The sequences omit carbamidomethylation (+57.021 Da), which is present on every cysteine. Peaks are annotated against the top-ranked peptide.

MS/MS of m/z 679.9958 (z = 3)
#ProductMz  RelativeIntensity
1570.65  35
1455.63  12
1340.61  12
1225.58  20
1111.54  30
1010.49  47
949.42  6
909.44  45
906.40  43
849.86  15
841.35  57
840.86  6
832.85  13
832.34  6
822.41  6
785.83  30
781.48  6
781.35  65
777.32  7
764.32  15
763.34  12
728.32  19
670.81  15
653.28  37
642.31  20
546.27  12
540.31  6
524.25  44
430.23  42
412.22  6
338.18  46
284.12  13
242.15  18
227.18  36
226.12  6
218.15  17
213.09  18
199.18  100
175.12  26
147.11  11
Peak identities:
175.12,y1
338.18,y2
524.25,y4
653.28,y5
781.35,y6
909.44,y7
1010.49,y8
1111.54,y9
1225.58,y10
1340.61,y11
670.81,y11++
1455.63,y12
728.32,y12++
1570.65,y13
785.83,y13++
849.86,y14++
906.40,y15++
227.18,b2
763.34,y6-H2O
764.32,y6-NH3
777.32,y13-NH3++
840.86,y14-H2O++
841.35,y14-NH3++
199.18,a2
242.15,int(LQ)
ID: LILQDDDNTTKQEGEYR
Assignment confidence: 0.99
Modified residues: none | Theoretical neutral mass: 2036.9651 Da | Bond coverage: 14 of 16 | From protein: PLXNA (MEDL_1020, A0A8S3PQ76) | Position in protein: 1154-1170 | Measured neutral mass: 2036.966 Da

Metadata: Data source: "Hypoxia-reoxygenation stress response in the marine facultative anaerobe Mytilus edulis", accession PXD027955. The biological source of the sample is Mytilus edulis. Experimental condition: material: digestive gland mitochondria; extract: phosphoprotein enrichment; treatment: normoxic control. The sample was digested using trypsin. Run on Q Exactive.